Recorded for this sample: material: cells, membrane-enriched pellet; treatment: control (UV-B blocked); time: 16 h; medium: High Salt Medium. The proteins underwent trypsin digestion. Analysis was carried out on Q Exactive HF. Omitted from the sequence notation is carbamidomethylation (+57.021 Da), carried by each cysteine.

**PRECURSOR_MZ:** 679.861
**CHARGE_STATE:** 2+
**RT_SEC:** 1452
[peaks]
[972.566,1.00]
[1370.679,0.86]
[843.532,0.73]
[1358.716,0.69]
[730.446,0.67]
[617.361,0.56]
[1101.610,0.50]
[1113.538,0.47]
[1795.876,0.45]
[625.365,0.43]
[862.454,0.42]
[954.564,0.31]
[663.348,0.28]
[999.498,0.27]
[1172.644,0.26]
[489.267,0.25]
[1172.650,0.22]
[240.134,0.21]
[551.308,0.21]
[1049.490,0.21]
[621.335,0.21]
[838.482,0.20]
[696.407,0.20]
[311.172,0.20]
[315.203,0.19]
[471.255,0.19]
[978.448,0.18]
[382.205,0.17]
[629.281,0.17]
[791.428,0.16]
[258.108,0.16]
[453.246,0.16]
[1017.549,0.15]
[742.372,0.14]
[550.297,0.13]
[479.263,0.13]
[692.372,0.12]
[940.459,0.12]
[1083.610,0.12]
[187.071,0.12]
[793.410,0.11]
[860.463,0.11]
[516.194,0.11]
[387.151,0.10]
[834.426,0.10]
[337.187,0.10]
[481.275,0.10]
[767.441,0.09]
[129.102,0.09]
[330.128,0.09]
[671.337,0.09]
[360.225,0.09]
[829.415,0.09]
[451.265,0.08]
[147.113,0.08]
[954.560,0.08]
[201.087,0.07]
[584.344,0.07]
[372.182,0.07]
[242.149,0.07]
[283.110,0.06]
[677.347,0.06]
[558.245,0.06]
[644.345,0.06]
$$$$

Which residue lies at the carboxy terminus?
Lysine, i.e. K.

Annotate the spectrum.
129.102: y1-H2O, 147.113: y1, 187.071: b2, 201.087: internal-AE, 258.108: b3, 330.128: internal-AEE, 360.225: y3, 387.151: b4, 471.255: y4-H2O, 489.267: y4, 516.194: b5, 551.308: y9 2+, 617.361: y5, 629.281: b6, 644.345: y11 2+, 730.446: y6, 843.532: y7, 954.560: y8-H2O, 972.566: y8, 999.498: b9, 1083.610: y9-H2O, 1101.610: y9, 1113.538: b10, 1172.650: y10, 1358.716: p

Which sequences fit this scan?
ADAEELLKENVK - 0.99

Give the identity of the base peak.
It is y8 at m/z 972.566: the last 8 residues (ELLKENVK), charge 1+.

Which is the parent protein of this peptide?
Oxygen-evolving enhancer protein 1, chloroplastic (PSBO, P12853), residues 224 to 235 (shared; other genes: 1).